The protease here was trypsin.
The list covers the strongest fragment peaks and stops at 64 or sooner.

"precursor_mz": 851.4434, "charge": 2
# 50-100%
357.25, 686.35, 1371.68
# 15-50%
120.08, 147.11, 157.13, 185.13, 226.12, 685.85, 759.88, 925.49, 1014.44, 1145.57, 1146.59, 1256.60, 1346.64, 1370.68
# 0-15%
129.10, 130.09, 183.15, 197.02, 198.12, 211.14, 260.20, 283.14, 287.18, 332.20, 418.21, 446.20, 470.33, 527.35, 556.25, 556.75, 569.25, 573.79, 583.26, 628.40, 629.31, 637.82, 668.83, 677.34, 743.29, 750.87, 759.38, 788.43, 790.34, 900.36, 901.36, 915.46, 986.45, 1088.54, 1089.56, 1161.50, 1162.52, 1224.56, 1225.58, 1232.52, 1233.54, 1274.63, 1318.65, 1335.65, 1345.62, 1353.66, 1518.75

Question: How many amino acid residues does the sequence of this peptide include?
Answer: 15 amino acid residues.

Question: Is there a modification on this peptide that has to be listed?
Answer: Yes, as follows: carbamidomethylation on C9.

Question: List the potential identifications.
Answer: {"ALFPQGYHC[+57.0215]TGLPIK": "99%"}

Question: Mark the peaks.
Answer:
129.10 → y1-H2O
130.09 → y1-NH3
147.11 → y1
157.13 → a2
185.13 → b2
260.20 → y2
283.14 → internal PQG
332.20 → b3
357.25 → y3
446.20 → internal PQGY
470.33 → y4
527.35 → y5
583.26 → internal PQGYH
628.40 → y6
685.85 → y12(2+)
743.29 → internal PQGYHC[+57.0215]
750.87 → y13-NH3(2+)
759.38 → y13(2+)
788.43 → y7
925.49 → y8
1088.54 → y9
1145.57 → y10
1256.60 → y11-NH3
1345.62 → b12
1353.66 → y12-NH3
1370.68 → y12
1371.68 → y12+i